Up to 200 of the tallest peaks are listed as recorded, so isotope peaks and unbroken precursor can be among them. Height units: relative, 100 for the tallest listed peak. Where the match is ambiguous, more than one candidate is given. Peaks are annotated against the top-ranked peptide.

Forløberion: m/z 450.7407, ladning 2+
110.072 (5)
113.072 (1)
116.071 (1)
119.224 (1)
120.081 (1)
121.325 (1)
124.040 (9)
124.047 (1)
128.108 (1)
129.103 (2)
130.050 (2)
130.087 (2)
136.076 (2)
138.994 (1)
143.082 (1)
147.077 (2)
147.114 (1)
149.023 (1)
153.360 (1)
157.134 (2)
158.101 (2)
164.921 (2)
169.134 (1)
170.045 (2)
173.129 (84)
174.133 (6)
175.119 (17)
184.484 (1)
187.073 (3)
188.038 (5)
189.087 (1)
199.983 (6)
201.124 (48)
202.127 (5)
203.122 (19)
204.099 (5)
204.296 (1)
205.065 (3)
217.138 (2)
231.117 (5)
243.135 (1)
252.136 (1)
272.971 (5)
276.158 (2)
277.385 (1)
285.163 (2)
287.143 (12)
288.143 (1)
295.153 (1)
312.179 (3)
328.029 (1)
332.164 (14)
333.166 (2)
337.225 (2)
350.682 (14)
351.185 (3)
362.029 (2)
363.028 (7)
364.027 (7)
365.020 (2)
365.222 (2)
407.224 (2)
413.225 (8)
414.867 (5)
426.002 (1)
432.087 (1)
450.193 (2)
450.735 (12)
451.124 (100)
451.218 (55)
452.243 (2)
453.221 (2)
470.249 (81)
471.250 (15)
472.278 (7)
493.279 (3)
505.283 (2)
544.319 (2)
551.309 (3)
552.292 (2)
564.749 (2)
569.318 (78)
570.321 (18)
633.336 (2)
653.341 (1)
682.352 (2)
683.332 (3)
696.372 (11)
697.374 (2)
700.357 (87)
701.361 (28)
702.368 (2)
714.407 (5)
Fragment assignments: {"175.119": "y1 +R", "312.179": "y2 +H", "413.225": "y3 +T", "470.249": "y4 +G", "569.318": "y5 +V", "285.163": "y5++", "700.357": "y6 +M", "350.682": "y6++", "407.224": "y7++ +L", "201.124": "b2 +SL", "332.164": "b3 +M", "295.153": "y2-NH3", "453.221": "y4-NH3", "551.309": "y5-H2O", "552.292": "y5-NH3", "276.158": "y5-H2O++", "682.352": "y6-H2O", "683.332": "y6-NH3", "173.129": "a2", "203.122": "int MV-CO", "231.117": "int MV", "110.072": "imm(H)", "174.133": "a2 isotope", "202.127": "b2 isotope", "333.166": "b3 isotope", "351.185": "y6++ isotope", "471.250": "y4 isotope", "570.321": "y5 isotope", "701.361": "y6 isotope", "702.368": "y6 2nd isotope"}
Assignment: SLMVGTHR
Confidence: 99%
Close rivals: none
PTMs: none | Elemental formula: C37H65N13O11S | Intensity explained: 63% | Cleavages seen: 7 of 7 | Taxon: Homo sapiens | Measured neutral mass: 899.467 Da

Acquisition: The sample was sourced from Homo sapiens. Ion dissociation was performed by HCD.